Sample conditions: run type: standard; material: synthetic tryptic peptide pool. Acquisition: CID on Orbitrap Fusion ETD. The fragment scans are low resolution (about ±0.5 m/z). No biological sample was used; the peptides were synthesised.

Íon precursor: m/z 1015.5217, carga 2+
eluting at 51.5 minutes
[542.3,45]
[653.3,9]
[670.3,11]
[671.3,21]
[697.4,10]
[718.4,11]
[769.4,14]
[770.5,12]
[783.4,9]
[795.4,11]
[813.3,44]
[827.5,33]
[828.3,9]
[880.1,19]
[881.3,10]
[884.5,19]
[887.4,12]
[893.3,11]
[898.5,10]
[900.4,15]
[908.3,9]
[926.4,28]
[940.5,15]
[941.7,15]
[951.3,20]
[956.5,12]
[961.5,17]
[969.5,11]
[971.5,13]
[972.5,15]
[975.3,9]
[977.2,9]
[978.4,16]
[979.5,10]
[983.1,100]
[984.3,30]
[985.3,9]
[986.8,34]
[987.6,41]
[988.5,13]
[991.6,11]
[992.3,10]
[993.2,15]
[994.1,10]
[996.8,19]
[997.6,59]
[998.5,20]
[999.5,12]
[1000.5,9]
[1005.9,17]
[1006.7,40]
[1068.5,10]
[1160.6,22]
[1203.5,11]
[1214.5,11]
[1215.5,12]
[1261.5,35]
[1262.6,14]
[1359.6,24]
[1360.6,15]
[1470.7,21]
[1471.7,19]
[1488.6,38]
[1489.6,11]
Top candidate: VM[+15.9949]YFLVTFGEGVEPANLK
Certainty: 90%
Runners-up: none close
PTMs: oxidation on M2
Molecular formula: C95H144N20O27S
Calculated mass: 2029.0231 Da
Precursor mass error: +2.9 ppm
Backbone bonds with an ion: 7 of 17
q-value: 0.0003
Residues the ladder does not order: V1-L5, F8-G9, G11-V12, P14-K18
Peak assignments:
542.3	y5
671.3	y6
827.5	y8
956.5	y9
1160.6	y11
1261.5	y12
670.3	b5
769.4	b6
1203.5	b10
1359.6	b12
1488.6	b13
1006.7	p-H2O^2
828.3	y8+i
1262.6	y12+i
1489.6	b13+i